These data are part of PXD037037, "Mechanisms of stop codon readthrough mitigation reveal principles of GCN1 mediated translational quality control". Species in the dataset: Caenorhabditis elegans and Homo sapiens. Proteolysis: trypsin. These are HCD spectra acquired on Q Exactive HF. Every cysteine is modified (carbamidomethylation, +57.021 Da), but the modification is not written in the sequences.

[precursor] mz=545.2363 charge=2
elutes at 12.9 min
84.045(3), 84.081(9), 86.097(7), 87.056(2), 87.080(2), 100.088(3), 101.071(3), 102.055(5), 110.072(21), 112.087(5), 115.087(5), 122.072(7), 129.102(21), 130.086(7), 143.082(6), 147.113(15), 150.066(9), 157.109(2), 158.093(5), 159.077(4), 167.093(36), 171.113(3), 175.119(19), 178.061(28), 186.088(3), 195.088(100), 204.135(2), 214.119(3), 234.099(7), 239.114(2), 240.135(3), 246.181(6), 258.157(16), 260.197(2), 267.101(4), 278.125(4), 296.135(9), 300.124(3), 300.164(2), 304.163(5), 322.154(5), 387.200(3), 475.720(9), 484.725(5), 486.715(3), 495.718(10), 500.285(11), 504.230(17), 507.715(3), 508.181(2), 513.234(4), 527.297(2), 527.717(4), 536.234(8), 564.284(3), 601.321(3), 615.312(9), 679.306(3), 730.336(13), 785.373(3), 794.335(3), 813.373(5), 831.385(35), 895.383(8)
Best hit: GHTDDIEM(+15.99)R
Assignment confidence: high, 99%
Chemical formula: C42H68N14O18S
Theoretical neutral mass: 1088.4557 Da
Precursor error: +2.2 ppm
Explained intensity: 61%
Source protein: Calponin-homology (CH) domain-containing protein (fln-1, U4PBJ9)
Residues the ladder does not order: G1-H2, I6-E7
Assigned peaks:
  195.088 b2
  167.093 a2
  831.385 y7-CH4SO
  110.072 H immonium
  175.119 y1
  258.157 y2-CH4SO
  730.336 y6-CH4SO
  500.285 y4-CH4SO
  615.312 y5-CH4SO
  296.135 b3
  895.383 y7
  536.234 p-H2O++
  86.097 L/I immonium
  102.055 E immonium
  158.093 y1-NH3
  112.087 R-NH3 immonium
  322.154 y2
  513.234 p-CH4SO++
  278.125 b3-H2O
  794.335 y6
  84.045 E-H2O immonium
  679.306 y5
  564.284 y4
  507.715 y8-H2O++
  387.200 y3-CH4SO
  239.114 int HT
  157.109 y1-H2O
  508.181 b5-H2O